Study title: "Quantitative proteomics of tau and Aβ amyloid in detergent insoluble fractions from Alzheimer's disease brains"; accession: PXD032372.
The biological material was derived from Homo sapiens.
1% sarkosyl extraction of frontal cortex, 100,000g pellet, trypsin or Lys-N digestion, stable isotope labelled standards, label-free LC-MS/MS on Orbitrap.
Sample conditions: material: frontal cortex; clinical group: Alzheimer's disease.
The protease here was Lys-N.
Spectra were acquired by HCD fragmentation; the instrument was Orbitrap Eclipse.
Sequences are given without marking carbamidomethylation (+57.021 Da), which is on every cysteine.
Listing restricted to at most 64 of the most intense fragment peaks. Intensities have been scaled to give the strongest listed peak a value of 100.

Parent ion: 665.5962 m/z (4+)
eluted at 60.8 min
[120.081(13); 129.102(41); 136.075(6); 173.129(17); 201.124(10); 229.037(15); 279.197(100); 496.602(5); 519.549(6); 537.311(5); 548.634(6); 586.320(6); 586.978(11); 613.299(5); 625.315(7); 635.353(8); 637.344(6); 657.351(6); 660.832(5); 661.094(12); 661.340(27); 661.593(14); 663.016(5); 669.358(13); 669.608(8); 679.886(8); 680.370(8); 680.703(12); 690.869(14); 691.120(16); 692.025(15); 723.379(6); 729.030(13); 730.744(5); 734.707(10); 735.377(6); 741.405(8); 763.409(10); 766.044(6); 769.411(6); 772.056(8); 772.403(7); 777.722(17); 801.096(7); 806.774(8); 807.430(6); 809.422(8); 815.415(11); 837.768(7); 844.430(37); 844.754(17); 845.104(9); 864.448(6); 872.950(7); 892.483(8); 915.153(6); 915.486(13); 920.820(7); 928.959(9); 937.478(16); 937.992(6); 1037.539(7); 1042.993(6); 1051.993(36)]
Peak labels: 279.197 [y4++] | 537.311 [y9++] | 679.886 [y12++ +GLN[+0.9840]] | 496.602 [y13+++ +E] | 872.950 [y15++ +QE] | 937.478 [y16++ +E] | 625.315 [y16+++] | 663.016 [y17+++ +I] | 1037.539 [y18++ +S] | 692.025 [y18+++] | 734.707 [y19+++ +Q] | 777.722 [y20+++ +E] | 815.415 [y21+++ +I] | 844.430 [y22+++ +S] | 586.320 [b5] | 915.486 [b8 +SIE] | 1051.993 [b19++] | 864.448 [y15-NH3++] | 928.959 [y16-NH3++] | 769.411 [b7-NH3] | 1042.993 [b19-H2O++] | 661.094 [precursor-H2O++++] | 661.340 [precursor-NH3++++] | 173.129 [internal-SI-CO] | 201.124 [internal-SI] | 661.593 [precursor-NH3++++ isotope]
ID: KSIEQSIEQEEGLN[+0.9840]RSSADLRIR (95%)
PTMs: deamidation on N14; Chemical formula: C109H187N35O42; Calculated monoisotopic mass: 2658.3573 Da; Precursor error: -0.6 ppm; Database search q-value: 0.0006; Species: Homo sapiens; Observed mass: 2658.356 Da